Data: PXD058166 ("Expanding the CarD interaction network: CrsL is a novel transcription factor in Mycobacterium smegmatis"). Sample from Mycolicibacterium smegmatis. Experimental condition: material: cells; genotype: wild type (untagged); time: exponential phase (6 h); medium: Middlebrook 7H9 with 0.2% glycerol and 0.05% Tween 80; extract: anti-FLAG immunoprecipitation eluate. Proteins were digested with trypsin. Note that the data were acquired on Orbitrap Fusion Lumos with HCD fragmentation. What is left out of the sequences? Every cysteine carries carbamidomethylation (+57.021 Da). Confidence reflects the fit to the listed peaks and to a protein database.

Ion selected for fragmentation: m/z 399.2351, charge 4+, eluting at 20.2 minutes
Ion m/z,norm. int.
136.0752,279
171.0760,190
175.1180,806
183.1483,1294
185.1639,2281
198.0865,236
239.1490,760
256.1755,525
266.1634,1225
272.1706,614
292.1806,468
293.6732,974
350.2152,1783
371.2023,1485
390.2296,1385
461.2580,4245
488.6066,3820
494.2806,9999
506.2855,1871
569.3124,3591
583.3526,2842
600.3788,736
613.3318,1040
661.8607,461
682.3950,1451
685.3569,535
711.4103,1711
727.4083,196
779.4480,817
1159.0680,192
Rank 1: LVRVDQSPIGRTPR, probability 99%
Modified residues: none | Molecular formula: C68H120N24O20 | Calculated monoisotopic mass: 1592.9111 Da | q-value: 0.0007 | Protein: UvrABC system protein A (uvrA, A0QYW4) | Location: 695-708 | Protein's organism: Mycolicibacterium smegmatis | Residues whose order the peaks leave open: V4-D5, G10-T12
Assigned peaks: y1 at 175.12; a2 at 185.16; internal VR at 256.18; y7^3 at 266.16; y2 at 272.17; b5^2 at 292.18; y5^2 at 293.67; y6^2 at 350.22; internal RVD at 371.20; y7-17^2 at 390.23; y12^3 at 461.26; y13^3 at 494.28; y9^2 at 506.29; y5-17 at 569.31; b5 at 583.35; y11^2 at 613.33; y6-17 at 682.40; b6 at 711.41; y7-17 at 779.45